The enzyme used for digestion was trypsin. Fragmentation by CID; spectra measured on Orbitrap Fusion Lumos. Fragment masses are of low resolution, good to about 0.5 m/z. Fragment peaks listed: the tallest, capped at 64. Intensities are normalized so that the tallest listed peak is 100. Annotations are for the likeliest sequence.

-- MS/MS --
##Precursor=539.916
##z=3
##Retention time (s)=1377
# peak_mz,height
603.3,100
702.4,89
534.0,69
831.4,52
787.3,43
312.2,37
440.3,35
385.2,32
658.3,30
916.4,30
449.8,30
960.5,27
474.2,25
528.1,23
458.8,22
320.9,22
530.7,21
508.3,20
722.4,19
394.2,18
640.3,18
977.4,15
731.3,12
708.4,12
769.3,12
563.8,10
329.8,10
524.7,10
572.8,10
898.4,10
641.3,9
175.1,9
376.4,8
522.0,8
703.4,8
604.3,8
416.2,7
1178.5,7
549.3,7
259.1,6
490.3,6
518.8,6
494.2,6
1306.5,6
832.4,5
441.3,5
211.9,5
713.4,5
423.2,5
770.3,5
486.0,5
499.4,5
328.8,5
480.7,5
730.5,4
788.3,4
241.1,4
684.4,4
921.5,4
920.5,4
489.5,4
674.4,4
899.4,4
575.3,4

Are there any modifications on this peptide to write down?
Yes, record a TMT 6/10/11-plex tag on the N-terminus and dioxidation on W7.

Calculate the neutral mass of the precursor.
It is 1616.726 Da, since (m/z − 1.00728) × 3 gives that value.

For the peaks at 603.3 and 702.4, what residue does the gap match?
Spacing 99.1 -> valine (V), residue mass 99.1.

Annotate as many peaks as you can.
175.1 = y1 | 312.2 = y2 | 440.3 = y3 | 658.3 = y4 | 329.8 = y4++ | 787.3 = y5 | 394.2 = y5++ | 916.4 = y6 | 458.8 = y6++ | 508.3 = y7++ | 572.8 = y8++ | 474.2 = b2 | 603.3 = b3 | 702.4 = b4 | 831.4 = b5 | 416.2 = b5++ | 960.5 = b6 | 480.7 = b6++ | 1178.5 = b7 | 1306.5 = b8 | 722.4 = b9++ | 423.2 = y3-NH3 | 640.3 = y4-H2O | 769.3 = y5-H2O | 385.2 = y5-H2O++ | 898.4 = y6-H2O | 449.8 = y6-H2O++ | 499.4 = y7-H2O++ | 563.8 = y8-H2O++ | 684.4 = b4-H2O | 713.4 = b9-H2O++ | 575.3 = a3 | 674.4 = a4 | 534.0 = precursor-H2O+++ | 441.3 = y3 isotope | 604.3 = b3 isotope | 703.4 = b4 isotope | 788.3 = y5 isotope | 832.4 = b5 isotope

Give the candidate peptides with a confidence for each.
1. (tmt)-EDEVEEW(diox)QHR | 0.90